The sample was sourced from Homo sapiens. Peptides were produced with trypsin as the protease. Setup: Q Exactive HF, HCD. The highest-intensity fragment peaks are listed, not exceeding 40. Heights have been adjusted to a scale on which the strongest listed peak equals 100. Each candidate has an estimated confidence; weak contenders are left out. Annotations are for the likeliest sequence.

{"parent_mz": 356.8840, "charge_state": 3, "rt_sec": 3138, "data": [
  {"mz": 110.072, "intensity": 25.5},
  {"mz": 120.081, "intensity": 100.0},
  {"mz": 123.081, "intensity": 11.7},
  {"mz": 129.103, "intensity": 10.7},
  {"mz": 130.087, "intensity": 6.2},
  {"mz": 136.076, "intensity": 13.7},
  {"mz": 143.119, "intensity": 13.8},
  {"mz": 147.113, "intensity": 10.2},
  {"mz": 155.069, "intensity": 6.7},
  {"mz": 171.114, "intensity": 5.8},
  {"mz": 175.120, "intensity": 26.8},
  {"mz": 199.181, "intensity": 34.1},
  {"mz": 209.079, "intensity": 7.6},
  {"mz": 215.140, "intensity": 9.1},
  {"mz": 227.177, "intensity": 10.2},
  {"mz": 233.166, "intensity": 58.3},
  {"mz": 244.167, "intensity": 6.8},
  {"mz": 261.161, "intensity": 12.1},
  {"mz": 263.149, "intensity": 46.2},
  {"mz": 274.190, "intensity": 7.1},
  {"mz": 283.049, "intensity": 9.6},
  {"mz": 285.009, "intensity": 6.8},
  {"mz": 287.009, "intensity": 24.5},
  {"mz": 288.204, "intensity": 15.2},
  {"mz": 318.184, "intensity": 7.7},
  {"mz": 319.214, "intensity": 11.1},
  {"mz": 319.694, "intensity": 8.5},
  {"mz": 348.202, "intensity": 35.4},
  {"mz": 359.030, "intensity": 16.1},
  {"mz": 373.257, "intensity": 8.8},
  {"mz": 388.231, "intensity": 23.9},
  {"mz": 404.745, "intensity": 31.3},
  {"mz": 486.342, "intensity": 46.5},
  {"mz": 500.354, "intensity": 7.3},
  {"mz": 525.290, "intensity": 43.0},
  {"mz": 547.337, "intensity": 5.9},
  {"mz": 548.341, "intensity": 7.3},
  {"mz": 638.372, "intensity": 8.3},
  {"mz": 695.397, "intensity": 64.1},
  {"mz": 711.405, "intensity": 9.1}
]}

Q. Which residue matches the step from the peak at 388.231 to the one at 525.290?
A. A gap of 137.059 fits histidine (H), residue mass 137.059.

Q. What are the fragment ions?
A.
immonium H	110.07
immonium F	120.08
int(LG-CO)	143.12
int(LG)	171.11
y1	175.12
a2	233.17
b2	261.16
y4++	263.15
y2	274.19
int(FLG)	318.18
y5++	319.69
y6++	348.20
y3	388.23
y7++	404.75
y4	525.29
y5	638.37
y6	695.40

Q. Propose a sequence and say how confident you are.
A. LFLGLHNVR (confidence 99%)